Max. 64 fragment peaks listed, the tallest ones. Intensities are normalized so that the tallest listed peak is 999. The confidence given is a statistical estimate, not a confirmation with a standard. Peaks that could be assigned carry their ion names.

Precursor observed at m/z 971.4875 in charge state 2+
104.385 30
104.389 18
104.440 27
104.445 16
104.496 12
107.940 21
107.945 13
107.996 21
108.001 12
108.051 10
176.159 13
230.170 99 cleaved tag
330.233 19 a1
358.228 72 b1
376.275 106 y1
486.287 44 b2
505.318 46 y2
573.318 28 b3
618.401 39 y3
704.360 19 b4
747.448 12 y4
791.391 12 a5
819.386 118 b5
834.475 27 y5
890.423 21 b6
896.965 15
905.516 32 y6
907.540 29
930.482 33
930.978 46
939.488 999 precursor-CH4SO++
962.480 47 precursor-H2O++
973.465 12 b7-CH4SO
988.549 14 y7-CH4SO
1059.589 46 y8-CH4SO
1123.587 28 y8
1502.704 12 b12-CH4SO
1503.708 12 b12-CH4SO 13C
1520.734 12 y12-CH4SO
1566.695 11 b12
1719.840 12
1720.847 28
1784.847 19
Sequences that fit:
1) [TMT6plex]-QQSMDAM[Oxidation]ASEIEK[TMT6plex]	99%
Elemental formula: C74[13C]8H138N18[15N]2O29S2; Monoisotopic mass: 1940.9589 Da; Matched intensity: 83%; Bond coverage: 12 of 12; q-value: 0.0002; From protein: ATP synthase subunit b (atpF, A0A6P1ZK33); Residues: 38-50; Taxon: Oceanidesulfovibrio marinus; Measured neutral mass: 1940.960 Da

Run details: Species: Oceanidesulfovibrio marinus. Sample details: run type: fraction series; strain: CS1; material: cells. Digested with trypsin. Instrument: Q Exactive Plus, HCD.